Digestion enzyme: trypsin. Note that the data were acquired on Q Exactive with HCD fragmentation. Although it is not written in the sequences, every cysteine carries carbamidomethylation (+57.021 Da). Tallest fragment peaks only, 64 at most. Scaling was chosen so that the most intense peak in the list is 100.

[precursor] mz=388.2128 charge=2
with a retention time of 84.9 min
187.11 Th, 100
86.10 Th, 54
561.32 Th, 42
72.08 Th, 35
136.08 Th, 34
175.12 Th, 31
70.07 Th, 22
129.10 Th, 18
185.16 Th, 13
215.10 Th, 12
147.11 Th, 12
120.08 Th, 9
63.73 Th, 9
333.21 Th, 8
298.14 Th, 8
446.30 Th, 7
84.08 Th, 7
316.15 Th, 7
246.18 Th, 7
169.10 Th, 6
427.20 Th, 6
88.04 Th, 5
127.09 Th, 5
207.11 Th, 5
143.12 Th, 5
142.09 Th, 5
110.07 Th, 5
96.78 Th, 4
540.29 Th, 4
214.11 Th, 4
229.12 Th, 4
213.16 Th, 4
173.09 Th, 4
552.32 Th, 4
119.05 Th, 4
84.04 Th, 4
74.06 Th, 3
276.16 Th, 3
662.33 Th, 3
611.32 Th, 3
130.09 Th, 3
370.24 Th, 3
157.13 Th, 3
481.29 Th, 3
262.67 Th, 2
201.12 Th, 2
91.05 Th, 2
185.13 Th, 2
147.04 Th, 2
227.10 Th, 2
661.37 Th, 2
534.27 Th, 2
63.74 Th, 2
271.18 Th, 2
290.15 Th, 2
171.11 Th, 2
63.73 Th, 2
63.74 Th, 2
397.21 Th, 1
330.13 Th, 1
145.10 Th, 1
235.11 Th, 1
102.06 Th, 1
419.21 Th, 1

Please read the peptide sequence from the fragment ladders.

The precursor at m/z 388.2128 with charge 2+ has a neutral mass of 774.411 Da.

y series, read from the C-terminus, starting from water plus a proton (19.018):
y1 147.11: +128.09 = K
y2 246.18: +99.07 = V
y3 333.21: +87.03 = S
y4 446.30: +113.09 = L/I
y5 561.32: +115.02 = D
Going from the last y ion to the whole peptide (MH+): 214.10 = perhaps D + V (order unknown)

b ions: N-terminus first, starting mass one proton (1.007):
b2 215.10: +214.09 = perhaps D + V (order unknown)
b3 330.13: +115.03 = D

Sequence with mass gaps: (214.09 Da)DLSVK. Each L may be isoleucine.

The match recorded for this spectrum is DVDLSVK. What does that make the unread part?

DV accounts for the 214.09 gap (calc. 214.095).
The peptide's calculated mass is 774.412 Da.

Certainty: 0.98
Ions assigned:
| m/z | ion |
|---|---|
| 147.11 | y1 +K |
| 246.18 | y2 +V |
| 333.21 | y3 +S |
| 446.30 | y4 +L |
| 561.32 | y5 +D |
| 215.10 | b2 +DV |
| 330.13 | b3 +D |
| 129.10 | y1-H2O |
| 130.09 | y1-NH3 |
| 88.04 | a1 |
| 187.11 | a2 |
| 201.12 | int LS |
| 229.12 | int DL |
| 298.14 | int DLS-H2O |
| 316.15 | int DLS |
| 72.08 | Imm-V |
| 84.08 | Imm-K-NH3 |
| 86.10 | Imm-L/I |